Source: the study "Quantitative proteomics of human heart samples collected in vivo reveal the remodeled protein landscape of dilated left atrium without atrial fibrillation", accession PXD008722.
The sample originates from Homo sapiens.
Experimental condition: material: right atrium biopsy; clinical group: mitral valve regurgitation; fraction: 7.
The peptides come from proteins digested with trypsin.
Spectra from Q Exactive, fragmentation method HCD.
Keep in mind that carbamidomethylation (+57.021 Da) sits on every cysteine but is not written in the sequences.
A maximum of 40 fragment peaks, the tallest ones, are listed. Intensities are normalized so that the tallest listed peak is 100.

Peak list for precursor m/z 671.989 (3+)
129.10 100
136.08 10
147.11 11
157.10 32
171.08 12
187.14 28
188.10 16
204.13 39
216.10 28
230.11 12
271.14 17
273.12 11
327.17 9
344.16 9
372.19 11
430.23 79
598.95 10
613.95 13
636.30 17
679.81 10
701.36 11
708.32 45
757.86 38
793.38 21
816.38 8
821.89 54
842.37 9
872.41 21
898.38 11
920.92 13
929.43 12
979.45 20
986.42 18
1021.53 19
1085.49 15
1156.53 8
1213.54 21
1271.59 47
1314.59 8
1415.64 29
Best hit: unassigned